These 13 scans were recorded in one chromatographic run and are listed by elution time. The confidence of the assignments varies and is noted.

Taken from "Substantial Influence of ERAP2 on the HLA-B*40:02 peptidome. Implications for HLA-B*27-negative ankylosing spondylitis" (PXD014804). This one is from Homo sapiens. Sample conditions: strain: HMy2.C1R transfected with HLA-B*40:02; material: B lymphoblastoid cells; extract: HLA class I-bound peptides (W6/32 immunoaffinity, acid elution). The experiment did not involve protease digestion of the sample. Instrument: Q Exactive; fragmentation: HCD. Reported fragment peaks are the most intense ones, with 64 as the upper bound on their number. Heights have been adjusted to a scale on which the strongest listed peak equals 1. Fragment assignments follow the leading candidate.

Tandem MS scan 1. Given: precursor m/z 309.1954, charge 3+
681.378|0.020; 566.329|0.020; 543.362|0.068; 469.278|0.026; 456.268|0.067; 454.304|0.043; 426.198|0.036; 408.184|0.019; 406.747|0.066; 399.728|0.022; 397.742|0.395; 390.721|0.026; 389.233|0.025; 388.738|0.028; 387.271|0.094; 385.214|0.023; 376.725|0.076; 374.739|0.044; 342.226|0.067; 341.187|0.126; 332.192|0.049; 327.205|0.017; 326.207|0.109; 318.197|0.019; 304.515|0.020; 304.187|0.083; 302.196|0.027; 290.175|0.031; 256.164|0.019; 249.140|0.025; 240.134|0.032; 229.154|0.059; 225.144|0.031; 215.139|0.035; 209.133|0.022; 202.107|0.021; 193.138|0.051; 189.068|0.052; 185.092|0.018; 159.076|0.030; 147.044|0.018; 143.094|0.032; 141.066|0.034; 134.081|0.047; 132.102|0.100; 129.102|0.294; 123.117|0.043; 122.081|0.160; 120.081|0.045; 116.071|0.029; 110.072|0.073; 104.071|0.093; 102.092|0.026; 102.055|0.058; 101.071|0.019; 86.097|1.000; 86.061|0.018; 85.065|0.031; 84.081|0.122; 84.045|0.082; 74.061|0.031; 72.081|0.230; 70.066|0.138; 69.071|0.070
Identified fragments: 70.07 = imm. P, 74.06 = imm. T, 84.05 = imm. E-H2O, 84.08 = imm. K-NH3, 86.10 = imm. L/I, 102.06 = imm. E, 132.10 = y_1, 215.14 = a_2, 229.15 = y_2, 326.21 = y_3, 342.23 = y_6²⁺, 388.74 = b_7-H2O²⁺, 389.23 = b_7-NH3²⁺, 397.74 = b_7²⁺, 406.75 = y_7²⁺, 454.30 = y_4
Leading candidate: IETKKPPL
Match confidence: 99%
Also possible: n/a
Error: -0.1 ppm
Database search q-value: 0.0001
Residues whose order the peaks leave open: T3-K4

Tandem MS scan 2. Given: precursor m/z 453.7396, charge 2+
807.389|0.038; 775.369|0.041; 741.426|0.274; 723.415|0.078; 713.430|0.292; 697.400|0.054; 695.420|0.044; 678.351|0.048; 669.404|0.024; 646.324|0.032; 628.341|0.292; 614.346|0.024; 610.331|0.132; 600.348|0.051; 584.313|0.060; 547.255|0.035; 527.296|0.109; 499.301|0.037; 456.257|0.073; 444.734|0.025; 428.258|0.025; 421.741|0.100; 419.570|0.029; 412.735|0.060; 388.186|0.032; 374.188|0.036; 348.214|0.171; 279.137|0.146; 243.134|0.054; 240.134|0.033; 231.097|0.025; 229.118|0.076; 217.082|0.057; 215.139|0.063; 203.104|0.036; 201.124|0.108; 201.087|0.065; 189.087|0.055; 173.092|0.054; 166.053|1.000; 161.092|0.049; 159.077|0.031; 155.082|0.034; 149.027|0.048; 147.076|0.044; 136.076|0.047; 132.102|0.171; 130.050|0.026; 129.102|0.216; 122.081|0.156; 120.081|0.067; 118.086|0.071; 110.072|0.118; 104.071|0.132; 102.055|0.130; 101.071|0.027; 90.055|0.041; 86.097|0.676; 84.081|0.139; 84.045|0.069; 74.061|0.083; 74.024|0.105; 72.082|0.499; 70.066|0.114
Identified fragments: 72.08 = imm. V, 74.06 = imm. T, 84.05 = imm. E-H2O, 86.10 = imm. L/I, 102.06 = imm. E, 155.08 = internal AT-H2O, 166.05 = y_1, 173.09 = internal AT, 201.09 = internal EA, 215.14 = y_2-CH4SO, 279.14 = y_2, 421.74 = precursor-CH4SO²⁺, 428.26 = a_4, 444.73 = precursor-H2O²⁺, 456.26 = b_4, 499.30 = a_5, 527.30 = b_5, 600.35 = a_6, 610.33 = b_6-H2O, 628.34 = b_6, 713.43 = a_7, 723.42 = b_7-H2O, 741.43 = b_7
Leading candidate: REAVATIM[Oxidation]
Match confidence: 60%
Also possible: EIQRTLM[Oxidation] (prob. 35%)
The evidence is split between these peptides.

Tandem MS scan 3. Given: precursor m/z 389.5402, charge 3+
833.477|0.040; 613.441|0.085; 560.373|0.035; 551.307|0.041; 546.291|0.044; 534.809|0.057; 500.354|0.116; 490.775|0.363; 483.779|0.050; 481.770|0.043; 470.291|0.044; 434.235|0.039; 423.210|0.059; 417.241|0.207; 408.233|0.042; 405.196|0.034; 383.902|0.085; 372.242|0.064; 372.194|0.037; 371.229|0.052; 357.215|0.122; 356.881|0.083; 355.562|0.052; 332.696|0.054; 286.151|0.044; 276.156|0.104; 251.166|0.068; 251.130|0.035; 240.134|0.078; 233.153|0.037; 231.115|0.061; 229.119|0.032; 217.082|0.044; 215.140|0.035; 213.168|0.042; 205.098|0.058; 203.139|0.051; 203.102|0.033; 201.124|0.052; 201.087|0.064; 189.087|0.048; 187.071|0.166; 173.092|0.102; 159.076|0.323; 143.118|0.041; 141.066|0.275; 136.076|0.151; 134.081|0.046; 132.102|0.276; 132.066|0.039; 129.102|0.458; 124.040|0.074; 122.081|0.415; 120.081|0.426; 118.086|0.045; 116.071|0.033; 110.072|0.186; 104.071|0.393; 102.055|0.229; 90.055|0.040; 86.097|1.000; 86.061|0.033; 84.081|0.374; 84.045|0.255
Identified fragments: 84.05 = imm. E-H2O, 84.08 = imm. K-NH3, 86.10 = imm. L/I, 102.06 = imm. E, 120.08 = imm. F, 132.10 = y_1, 159.08 = a_2, 187.07 = b_2, 203.14 = y_2, 408.23 = y_8-H2O²⁺, 417.24 = y_8²⁺, 423.21 = b_8-H2O²⁺, 481.77 = y_9-H2O²⁺, 490.78 = y_9²⁺, 546.29 = y_10-H2O²⁺, 560.37 = y_5, 833.48 = y_8
Leading candidate: GEFGSEKKTAL
Match confidence: 98%
Also possible: n/a
Error: +0.7 ppm
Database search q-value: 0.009
Residues whose order the peaks leave open: G1-E2, G4-E6, K7-T9

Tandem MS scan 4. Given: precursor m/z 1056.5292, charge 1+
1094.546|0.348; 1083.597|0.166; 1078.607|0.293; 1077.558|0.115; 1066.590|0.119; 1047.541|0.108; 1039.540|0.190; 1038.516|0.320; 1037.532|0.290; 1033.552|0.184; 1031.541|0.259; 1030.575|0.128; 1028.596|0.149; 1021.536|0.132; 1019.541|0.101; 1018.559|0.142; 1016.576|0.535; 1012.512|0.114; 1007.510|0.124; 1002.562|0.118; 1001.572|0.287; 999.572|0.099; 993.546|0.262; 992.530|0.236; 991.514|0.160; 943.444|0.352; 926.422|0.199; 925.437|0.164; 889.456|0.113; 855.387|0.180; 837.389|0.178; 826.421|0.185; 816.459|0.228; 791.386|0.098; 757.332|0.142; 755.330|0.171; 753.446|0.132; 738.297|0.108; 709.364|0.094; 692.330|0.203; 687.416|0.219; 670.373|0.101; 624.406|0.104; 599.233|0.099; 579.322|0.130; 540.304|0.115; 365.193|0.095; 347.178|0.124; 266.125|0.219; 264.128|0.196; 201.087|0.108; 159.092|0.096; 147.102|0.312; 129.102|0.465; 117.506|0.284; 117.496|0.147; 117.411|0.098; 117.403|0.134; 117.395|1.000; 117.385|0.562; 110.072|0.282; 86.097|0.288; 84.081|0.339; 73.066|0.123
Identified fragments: 86.10 = imm. L/I, 599.23 = b_5, 687.42 = y_6, 738.30 = b_6-NH3, 755.33 = b_6, 816.46 = y_7, 925.44 = b_8, 1038.52 = precursor-H2O
Leading candidate: [Gln->pyro-Glu]-QEEQTRVAL
Match confidence: 90%
Also possible: n/a
Error: -2.7 ppm
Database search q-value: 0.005
Residues whose order the peaks leave open: Q1-E2, Q4-T5, V7-A8

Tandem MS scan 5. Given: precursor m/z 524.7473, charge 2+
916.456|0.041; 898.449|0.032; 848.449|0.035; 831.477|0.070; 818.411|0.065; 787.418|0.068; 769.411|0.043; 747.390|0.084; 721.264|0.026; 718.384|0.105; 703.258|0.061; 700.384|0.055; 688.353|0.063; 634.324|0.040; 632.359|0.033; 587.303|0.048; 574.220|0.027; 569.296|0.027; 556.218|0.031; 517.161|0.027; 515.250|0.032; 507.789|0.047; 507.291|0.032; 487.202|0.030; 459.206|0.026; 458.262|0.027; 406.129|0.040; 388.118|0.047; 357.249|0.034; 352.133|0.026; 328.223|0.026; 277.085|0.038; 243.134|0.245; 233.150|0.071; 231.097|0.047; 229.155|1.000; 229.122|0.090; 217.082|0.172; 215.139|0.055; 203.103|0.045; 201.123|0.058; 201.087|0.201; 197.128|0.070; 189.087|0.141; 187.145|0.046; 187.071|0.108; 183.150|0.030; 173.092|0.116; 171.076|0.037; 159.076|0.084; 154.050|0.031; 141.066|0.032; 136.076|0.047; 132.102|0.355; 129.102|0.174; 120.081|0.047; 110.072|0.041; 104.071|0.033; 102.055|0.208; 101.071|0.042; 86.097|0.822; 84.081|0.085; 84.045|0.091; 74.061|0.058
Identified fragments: 84.05 = imm. E-H2O, 86.10 = imm. L/I, 102.06 = imm. E, 132.10 = y_1, 197.13 = internal VP, 201.12 = a_2, 229.12 = b_2, 229.16 = y_2, 277.09 = internal EM[Oxidation], 328.22 = y_3, 388.12 = internal EEM[Oxidation]-H2O, 406.13 = internal EEM[Oxidation], 459.21 = a_4, 487.20 = b_4, 703.26 = b_6-H2O, 721.26 = b_6
Leading candidate: VEEEM[Oxidation]SVPL
Match confidence: 99%
Also possible: n/a
Error: +0.6 ppm
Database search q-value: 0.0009
Residues whose order the peaks leave open: V1-E2, M5-S6

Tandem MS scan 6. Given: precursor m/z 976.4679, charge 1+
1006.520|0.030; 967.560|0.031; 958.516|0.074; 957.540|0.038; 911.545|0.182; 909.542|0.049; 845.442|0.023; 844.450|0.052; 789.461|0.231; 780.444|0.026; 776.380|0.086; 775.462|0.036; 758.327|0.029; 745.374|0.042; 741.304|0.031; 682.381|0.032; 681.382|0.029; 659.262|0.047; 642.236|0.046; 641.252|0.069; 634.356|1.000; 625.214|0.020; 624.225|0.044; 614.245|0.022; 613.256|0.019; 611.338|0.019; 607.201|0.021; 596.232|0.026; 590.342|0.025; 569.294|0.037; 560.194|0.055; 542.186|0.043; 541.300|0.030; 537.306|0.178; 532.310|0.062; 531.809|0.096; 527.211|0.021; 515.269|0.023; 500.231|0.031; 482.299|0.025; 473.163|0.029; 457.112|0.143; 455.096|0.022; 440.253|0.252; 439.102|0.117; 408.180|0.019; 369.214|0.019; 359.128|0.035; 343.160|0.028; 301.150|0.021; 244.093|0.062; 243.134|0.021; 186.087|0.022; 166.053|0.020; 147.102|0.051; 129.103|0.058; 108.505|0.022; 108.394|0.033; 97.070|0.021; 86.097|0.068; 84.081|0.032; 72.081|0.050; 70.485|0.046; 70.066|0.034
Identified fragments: 72.08 = imm. V, 86.10 = imm. L/I, 244.09 = b_2, 473.16 = b_4, 542.19 = b_5-H2O, 560.19 = b_5, 641.25 = b_6-H2O, 642.24 = b_6-NH3, 659.26 = b_6, 741.30 = b_7-NH3, 758.33 = b_7
Leading candidate: NEDNSVVSL
Match confidence: 90%
Also possible: n/a
Error: +10.0 ppm
Residues whose order the peaks leave open: N1-E2, D3-N4, S8-L9
Likely also present: NEVPPPPNL [z=1] - 343.16 = b_3, 440.25 = y_4, 537.31 = y_5, 634.36 = y_6

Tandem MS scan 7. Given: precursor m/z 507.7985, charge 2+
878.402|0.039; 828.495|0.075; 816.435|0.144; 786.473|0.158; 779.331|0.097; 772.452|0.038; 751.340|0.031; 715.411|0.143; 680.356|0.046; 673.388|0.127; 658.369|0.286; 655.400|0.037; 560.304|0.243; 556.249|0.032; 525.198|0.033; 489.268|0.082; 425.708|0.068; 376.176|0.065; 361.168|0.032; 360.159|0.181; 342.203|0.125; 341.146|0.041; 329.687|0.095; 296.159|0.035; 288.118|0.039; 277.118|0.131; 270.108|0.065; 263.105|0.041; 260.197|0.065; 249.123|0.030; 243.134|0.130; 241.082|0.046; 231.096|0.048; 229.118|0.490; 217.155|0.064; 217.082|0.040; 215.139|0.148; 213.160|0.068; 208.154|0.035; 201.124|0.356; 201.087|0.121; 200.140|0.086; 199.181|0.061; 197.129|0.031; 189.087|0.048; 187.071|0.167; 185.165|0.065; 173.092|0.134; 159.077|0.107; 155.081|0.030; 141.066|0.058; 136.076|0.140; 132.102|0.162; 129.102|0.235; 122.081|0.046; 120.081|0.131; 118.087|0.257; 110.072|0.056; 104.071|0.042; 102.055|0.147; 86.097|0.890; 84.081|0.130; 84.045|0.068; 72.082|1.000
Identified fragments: 72.08 = imm. V, 84.05 = imm. E-H2O, 84.08 = imm. K-NH3, 86.10 = imm. L/I, 102.06 = imm. E, 132.10 = y_1, 200.14 = internal AK, 201.12 = a_2, 215.14 = internal EL-CO, 229.12 = b_2, 243.13 = internal EL, 342.20 = b_3, 361.17 = y_3, 489.27 = y_4, 560.30 = y_5, 673.39 = y_6, 786.47 = y_7
Leading candidate: VELIAKNDL
Match confidence: 80%
Also possible: EVILENGKL (prob. 10%)
The evidence is split between these peptides.

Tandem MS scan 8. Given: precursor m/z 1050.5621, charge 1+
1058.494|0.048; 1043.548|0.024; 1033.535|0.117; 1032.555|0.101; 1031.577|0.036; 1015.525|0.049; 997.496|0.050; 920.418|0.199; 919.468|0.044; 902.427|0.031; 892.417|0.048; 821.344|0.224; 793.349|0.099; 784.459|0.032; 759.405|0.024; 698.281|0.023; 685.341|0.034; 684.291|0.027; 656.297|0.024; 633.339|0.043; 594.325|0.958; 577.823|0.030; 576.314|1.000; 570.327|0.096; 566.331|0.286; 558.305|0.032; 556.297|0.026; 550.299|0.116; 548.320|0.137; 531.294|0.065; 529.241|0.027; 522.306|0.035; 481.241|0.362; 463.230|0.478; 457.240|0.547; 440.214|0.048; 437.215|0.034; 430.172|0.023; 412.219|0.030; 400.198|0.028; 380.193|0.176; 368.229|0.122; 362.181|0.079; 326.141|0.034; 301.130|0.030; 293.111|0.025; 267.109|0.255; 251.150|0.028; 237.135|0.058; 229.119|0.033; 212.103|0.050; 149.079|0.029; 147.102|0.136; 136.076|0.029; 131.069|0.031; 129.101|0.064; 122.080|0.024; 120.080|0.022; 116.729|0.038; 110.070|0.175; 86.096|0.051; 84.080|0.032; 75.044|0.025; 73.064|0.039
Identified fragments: 86.10 = imm. L/I, 110.07 = imm. H, 212.10 = internal PN, 267.11 = b_2, 380.19 = b_3, 440.21 = y_4-NH3, 457.24 = y_4, 463.23 = b_4-H2O, 481.24 = b_4, 566.33 = a_5, 570.33 = y_5, 576.31 = b_5-H2O, 594.33 = b_5, 784.46 = y_7, 919.47 = b_8, 1032.56 = precursor-H2O, 1033.54 = precursor-NH3
Leading candidate: HELTIPNNL
Match confidence: 99%
Also possible: n/a
Error: +4.1 ppm
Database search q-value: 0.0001
Residues whose order the peaks leave open: H1-E2, P6-N8

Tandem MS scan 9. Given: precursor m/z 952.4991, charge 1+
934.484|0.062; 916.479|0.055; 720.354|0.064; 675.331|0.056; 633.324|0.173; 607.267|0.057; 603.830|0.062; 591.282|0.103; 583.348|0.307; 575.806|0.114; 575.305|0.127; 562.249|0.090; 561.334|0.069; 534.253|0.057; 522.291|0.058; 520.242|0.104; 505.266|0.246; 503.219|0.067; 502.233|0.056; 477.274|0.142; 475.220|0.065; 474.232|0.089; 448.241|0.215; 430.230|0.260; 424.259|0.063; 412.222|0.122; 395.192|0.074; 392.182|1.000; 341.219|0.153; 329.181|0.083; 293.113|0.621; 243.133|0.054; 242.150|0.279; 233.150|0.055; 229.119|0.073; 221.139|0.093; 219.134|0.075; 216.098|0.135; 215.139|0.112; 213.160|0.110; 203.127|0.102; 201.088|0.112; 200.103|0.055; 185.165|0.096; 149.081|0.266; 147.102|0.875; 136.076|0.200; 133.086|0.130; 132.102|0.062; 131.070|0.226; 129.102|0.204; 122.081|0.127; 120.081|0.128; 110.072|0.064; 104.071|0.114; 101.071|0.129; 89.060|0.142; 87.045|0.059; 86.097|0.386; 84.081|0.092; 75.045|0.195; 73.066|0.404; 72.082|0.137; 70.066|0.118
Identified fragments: 72.08 = imm. V, 86.10 = imm. L/I, 101.07 = imm. Q, 132.10 = y_1, 136.08 = imm. Y, 215.14 = y_2-H2O, 233.15 = y_2, 293.11 = b_2, 329.18 = internal IQS, 341.22 = internal VIQ, 392.18 = b_3, 430.23 = y_4-H2O, 448.24 = y_4, 477.27 = a_4, 505.27 = b_4, 633.32 = b_5, 720.35 = b_6, 934.48 = precursor-H2O
Leading candidate: YEVIQSTL
Match confidence: 99%
Also possible: n/a
Error: +0.5 ppm
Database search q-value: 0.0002
Residues whose order the peaks leave open: Y1-E2

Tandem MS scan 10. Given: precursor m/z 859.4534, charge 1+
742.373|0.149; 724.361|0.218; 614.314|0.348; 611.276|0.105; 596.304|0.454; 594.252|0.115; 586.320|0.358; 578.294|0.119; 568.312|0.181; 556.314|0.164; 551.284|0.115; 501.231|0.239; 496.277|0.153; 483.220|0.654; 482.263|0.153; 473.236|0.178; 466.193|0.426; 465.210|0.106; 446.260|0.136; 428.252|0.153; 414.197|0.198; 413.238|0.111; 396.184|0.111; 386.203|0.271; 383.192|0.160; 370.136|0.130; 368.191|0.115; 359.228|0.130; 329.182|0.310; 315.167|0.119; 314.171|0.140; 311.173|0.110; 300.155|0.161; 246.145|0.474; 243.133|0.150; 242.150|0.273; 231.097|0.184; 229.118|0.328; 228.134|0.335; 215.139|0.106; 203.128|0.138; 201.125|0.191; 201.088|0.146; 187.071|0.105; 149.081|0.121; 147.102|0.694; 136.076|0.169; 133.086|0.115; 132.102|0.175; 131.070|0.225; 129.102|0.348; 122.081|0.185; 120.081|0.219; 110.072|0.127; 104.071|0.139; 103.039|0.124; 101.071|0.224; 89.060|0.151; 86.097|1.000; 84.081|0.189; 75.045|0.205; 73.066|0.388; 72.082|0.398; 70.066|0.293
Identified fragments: 72.08 = imm. V, 86.10 = imm. L/I, 101.07 = imm. Q, 187.07 = b_2, 228.13 = y_2-H2O, 246.15 = y_2, 311.17 = internal SLQ-H2O, 315.17 = internal GGLS, 329.18 = internal SLQ, 359.23 = y_3, 386.20 = a_5, 396.18 = b_5-H2O, 414.20 = b_5, 428.25 = y_4-H2O, 446.26 = y_4, 473.24 = a_6, 483.22 = b_6-H2O, 501.23 = b_6, 586.32 = a_7, 596.30 = b_7-H2O, 614.31 = b_7, 724.36 = b_8-H2O, 742.37 = b_8
Leading candidate: GEGGLSLQV
Match confidence: 90%
Also possible: LQGDSIQV (prob. 5%)
The evidence is split between these peptides.
Error: +1.7 ppm
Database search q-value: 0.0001
Residues whose order the peaks leave open: G1-E2, G3-L5

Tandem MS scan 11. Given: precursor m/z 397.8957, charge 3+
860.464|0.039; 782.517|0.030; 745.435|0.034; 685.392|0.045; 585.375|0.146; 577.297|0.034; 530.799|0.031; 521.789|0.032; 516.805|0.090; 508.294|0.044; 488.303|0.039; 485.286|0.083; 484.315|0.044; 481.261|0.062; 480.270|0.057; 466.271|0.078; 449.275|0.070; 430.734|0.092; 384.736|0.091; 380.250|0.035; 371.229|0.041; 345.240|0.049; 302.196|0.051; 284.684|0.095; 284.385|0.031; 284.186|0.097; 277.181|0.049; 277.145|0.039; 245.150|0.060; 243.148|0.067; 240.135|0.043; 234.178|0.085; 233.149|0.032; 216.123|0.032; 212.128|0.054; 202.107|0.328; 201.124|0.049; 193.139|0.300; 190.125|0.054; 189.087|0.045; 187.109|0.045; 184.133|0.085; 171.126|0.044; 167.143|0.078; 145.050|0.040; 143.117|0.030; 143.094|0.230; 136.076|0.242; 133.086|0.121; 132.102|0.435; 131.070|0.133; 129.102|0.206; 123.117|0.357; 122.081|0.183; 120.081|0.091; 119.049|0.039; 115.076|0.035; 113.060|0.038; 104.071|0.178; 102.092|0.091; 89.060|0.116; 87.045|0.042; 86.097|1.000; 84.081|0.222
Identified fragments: 84.08 = imm. K-NH3, 86.10 = imm. L/I, 120.08 = imm. F, 132.10 = y_1, 233.15 = y_2, 243.15 = b_4²⁺, 430.73 = b_7²⁺, 480.27 = b_8²⁺, 485.29 = b_4, 521.79 = b_9-H2O²⁺, 530.80 = b_9²⁺, 745.44 = b_6, 860.46 = b_7
Leading candidate: AERKFLDVTL
Match confidence: 99%
Also possible: n/a
Error: -0.5 ppm
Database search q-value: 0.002
Residues whose order the peaks leave open: A1-K4, F5-L6

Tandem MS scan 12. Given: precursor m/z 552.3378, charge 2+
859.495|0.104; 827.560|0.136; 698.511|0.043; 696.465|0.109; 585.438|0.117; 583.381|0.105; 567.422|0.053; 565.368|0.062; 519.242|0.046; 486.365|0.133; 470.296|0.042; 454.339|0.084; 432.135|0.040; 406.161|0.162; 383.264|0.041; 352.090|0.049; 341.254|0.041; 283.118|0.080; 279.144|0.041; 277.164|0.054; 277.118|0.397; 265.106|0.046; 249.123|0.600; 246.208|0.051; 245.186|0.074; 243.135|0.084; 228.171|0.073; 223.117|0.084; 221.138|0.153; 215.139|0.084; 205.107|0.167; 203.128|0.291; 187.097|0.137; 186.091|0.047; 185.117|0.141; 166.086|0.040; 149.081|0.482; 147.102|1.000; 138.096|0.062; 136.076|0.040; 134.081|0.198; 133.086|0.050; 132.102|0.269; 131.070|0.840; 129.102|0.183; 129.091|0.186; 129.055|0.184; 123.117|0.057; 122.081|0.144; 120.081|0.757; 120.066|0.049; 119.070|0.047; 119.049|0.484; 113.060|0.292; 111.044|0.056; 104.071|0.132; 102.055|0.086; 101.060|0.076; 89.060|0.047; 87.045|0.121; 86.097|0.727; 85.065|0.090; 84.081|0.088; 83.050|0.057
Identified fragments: 84.08 = imm. K-NH3, 86.10 = imm. L/I, 102.06 = imm. E, 120.08 = imm. F, 132.10 = y_1, 245.19 = y_2, 249.12 = a_2, 277.12 = b_2, 341.25 = internal IVK, 406.16 = b_3, 454.34 = internal IVKL, 470.30 = y_8-NH3²⁺, 486.37 = y_4, 519.24 = b_4, 585.44 = y_5, 698.51 = y_6, 827.56 = y_7, 859.50 = b_7
Leading candidate: FEEIVKLLL
Match confidence: 99%
Also possible: n/a
Error: -2.5 ppm
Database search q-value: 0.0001
Residues whose order the peaks leave open: F1-E2, K6-L7

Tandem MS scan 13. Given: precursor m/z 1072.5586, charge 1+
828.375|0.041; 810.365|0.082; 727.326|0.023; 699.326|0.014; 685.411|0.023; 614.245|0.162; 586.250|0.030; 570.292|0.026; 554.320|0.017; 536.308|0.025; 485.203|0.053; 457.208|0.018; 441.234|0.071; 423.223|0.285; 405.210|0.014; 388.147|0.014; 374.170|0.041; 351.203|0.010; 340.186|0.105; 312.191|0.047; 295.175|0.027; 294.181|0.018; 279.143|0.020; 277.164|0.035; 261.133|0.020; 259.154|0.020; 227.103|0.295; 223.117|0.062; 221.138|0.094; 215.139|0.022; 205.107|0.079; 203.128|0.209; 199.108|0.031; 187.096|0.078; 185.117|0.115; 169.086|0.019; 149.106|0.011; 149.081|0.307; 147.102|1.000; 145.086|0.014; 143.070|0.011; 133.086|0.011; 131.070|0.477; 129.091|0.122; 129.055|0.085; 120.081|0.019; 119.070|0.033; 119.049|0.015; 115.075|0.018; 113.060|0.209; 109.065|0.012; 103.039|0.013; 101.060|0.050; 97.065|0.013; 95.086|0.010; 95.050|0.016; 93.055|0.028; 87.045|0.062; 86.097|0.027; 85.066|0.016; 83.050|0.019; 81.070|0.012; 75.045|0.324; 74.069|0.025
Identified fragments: 86.10 = imm. L/I, 120.08 = imm. F, 388.15 = b_3, 457.21 = a_4, 485.20 = b_4, 586.25 = a_5, 614.25 = b_5, 685.41 = y_6, 727.33 = b_6, 810.37 = b_7-H2O, 828.38 = b_7
Leading candidate: [Gln->pyro-Glu]-QEFPEITIL
Match confidence: 90%
Also possible: n/a
Error: +2.3 ppm
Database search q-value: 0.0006
Residues whose order the peaks leave open: Q1-F3